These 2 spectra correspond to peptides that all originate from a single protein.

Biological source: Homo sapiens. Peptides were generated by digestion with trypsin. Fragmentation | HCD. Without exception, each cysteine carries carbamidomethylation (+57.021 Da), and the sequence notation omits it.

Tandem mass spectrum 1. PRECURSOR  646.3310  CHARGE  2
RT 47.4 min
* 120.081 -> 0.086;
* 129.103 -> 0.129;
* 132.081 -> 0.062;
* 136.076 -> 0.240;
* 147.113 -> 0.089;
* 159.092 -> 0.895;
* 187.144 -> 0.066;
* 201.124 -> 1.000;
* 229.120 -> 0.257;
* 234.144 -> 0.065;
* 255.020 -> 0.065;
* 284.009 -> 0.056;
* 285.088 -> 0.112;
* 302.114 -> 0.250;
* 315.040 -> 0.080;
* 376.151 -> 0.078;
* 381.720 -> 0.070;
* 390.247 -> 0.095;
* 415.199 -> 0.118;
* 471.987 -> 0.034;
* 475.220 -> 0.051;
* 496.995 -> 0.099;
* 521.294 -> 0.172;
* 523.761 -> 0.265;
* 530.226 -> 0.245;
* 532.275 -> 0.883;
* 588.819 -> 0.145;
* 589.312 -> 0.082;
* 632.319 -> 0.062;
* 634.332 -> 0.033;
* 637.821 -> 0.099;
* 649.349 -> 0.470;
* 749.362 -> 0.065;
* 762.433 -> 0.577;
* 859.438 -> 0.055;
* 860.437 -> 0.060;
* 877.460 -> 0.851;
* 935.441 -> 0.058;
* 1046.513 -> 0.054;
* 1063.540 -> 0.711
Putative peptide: DIWDIQMRSK
Conf.: 99%
Alternatives: none
What each peak is: 129.103 y1-H2O+; 147.113 y1+; 159.092 W immonium; 201.124 a2+; 229.120 b2+; 234.144 y2+; 302.114 int WD; 381.720 y6++; 390.247 y3+; 415.199 b3+; 521.294 y4+; 523.761 y8-NH3++; 530.226 b4+; 532.275 y8++; 588.819 y9++; 632.319 y5-NH3+; 637.821 parent-NH3++; 649.349 y5+; 762.433 y6+; 860.437 y7-NH3+; 877.460 y7+; 1046.513 y8-NH3+; 1063.540 y8+

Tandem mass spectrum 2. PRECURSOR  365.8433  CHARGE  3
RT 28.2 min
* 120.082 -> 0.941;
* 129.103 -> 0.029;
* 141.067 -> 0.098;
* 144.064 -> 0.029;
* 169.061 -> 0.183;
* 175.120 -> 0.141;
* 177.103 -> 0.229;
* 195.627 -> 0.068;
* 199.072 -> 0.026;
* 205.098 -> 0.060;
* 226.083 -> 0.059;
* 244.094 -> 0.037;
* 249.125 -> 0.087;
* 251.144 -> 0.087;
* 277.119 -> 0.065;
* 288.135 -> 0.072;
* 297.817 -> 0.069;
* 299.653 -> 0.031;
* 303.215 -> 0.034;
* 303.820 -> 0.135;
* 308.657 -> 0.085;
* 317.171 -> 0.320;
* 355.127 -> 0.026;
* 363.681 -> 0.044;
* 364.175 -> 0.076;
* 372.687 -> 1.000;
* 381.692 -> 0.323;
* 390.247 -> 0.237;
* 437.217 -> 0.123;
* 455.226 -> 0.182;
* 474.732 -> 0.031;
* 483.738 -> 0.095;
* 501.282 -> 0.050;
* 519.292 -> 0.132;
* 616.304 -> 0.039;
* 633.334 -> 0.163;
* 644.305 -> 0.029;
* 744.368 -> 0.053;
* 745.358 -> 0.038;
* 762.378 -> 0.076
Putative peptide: EGFENESKR
Conf.: 99%
Alternatives: none
What each peak is: 120.082 F immonium; 169.061 b2-H2O+; 175.120 y1+; 177.103 int GF-CO; 195.627 y3++; 205.098 int GF; 226.083 int EN-H2O; 244.094 int EN; 249.125 int FE-CO; 251.144 y4-H2O++; 277.119 int FE; 303.215 y2+; 303.820 y7+++; 308.657 y5-NH3++; 317.171 y5++; 372.687 y6-H2O++; 381.692 y6++; 390.247 y3+; 455.226 y7++; 474.732 y8-H2O++; 483.738 y8++; 501.282 y4-H2O+; 519.292 y4+; 616.304 y5-NH3+; 633.334 y5+; 744.368 y6-H2O+; 745.358 y6-NH3+; 762.378 y6+

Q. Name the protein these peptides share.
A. Guanylate-binding protein 2 (GBP2, P32456).

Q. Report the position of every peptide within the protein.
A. EGFENESKR (561-569), DIWDIQMRSK (573-582).

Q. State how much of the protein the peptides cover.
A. They account for 19 of the protein's 591 residues (3%).